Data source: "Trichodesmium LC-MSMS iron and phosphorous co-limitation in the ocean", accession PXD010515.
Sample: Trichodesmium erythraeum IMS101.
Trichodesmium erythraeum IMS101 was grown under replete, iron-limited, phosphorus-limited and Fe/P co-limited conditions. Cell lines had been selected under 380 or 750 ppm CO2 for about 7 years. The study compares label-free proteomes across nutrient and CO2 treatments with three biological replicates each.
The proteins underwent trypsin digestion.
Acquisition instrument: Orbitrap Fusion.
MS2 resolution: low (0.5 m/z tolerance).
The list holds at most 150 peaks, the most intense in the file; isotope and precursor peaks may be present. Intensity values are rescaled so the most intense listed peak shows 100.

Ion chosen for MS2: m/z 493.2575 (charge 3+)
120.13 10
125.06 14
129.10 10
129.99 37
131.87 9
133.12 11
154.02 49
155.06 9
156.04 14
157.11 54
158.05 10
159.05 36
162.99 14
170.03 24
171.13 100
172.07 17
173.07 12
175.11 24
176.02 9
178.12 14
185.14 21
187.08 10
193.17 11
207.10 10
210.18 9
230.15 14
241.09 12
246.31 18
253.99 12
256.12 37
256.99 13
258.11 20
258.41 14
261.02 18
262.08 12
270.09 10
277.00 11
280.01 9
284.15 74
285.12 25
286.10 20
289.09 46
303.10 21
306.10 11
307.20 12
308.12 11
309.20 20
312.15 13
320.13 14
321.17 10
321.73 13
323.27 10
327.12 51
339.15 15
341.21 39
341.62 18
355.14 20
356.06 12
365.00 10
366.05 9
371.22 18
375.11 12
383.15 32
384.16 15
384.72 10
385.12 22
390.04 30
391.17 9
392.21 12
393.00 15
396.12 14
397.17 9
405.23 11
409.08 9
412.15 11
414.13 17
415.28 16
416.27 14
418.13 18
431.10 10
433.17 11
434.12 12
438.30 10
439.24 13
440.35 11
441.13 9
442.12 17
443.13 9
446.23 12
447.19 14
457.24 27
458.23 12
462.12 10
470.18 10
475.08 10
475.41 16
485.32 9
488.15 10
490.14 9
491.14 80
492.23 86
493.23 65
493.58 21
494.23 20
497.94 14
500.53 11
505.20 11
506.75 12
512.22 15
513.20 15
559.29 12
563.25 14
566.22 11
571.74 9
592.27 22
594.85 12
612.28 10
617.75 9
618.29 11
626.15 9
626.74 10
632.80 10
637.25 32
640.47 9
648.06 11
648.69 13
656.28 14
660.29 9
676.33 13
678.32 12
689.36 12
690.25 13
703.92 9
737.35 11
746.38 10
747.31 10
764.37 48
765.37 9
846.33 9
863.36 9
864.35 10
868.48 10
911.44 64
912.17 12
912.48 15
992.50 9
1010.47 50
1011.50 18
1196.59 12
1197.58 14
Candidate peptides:
* AIPWVFSWTQSR: 99%
Formula: C71H100N18O17
Monoisotopic mass: 1476.7514 Da
Precursor error: -0.5 ppm
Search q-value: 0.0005
Protein match: Phosphoenolpyruvate carboxylase (ppc, Q117S5)
Peak assignments:
120.13  imm. F
157.11  a2 or y1-18
159.05  imm. W
175.11  y1
185.14  b2
284.15  b5^2+
383.15  y6^2+
491.14  y4
660.29  y5-17
703.92  y11^2+
764.37  y6
765.37  y6 13C
911.44  y7
1010.47  y8
1011.50  y8 13C
1196.59  y9